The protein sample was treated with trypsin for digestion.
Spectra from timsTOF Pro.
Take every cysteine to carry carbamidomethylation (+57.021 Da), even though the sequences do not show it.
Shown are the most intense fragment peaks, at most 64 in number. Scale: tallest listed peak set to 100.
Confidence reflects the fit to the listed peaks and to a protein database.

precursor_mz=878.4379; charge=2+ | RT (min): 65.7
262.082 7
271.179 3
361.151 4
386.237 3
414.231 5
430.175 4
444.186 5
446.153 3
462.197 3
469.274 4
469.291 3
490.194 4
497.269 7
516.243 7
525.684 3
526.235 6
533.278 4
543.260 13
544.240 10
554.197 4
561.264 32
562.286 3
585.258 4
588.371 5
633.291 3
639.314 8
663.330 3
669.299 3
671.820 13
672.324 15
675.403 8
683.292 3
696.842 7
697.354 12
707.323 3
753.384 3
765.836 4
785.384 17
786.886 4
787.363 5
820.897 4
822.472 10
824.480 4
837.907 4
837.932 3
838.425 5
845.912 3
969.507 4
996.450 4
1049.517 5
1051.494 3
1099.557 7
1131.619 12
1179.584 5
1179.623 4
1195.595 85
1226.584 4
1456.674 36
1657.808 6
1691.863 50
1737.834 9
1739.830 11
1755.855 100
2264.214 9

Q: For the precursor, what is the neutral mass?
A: Neutral mass = 2 × (m/z − 1.00728) = 1754.861 Da.

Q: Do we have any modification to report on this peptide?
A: Yes (oxidation on M5 and oxidation on M8).

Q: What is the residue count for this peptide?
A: Its length is 15 residues.

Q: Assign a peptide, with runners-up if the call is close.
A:
1) VSINM(ox)PEM(ox)FSSQILK (prob. 99%)

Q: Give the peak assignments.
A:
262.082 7 none
271.179 3 none
361.151 4 none
386.237 3 a4
414.231 5 b4
430.175 4 none
444.186 5 none
446.153 3 none
462.197 3 int. SINM(ox)
469.274 4 none
469.291 3 none
490.194 4 none
497.269 7 b5-64
516.243 7 none
525.684 3 none
526.235 6 none
533.278 4 none
543.260 13 b5-18
544.240 10 b5-17
554.197 4 none
561.264 32 b5
562.286 3 none
585.258 4 none
588.371 5 y5
633.291 3 none
639.314 8 none
663.330 3 none
669.299 3 none
671.820 13 y11^2
672.324 15 y11^2 M+1
675.403 8 y6
683.292 3 none
696.842 7 none
697.354 12 none
707.323 3 none
753.384 3 y13-64^2
765.836 4 none
785.384 17 y13^2
786.886 4 none
787.363 5 b7
820.897 4 none
822.472 10 y7
824.480 4 none
837.907 4 none
837.932 3 none
838.425 5 none
845.912 3 none
969.507 4 y8
996.450 4 none
1049.517 5 none
1051.494 3 none
1099.557 7 none
1131.619 12 none
1179.584 5 none
1179.623 4 none
1195.595 85 y10
1226.584 4 none
1456.674 36 y12
1657.808 6 none
1691.863 50 none
1737.834 9 none
1739.830 11 none
1755.855 100 precursor
2264.214 9 none

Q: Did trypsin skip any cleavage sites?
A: No site was missed.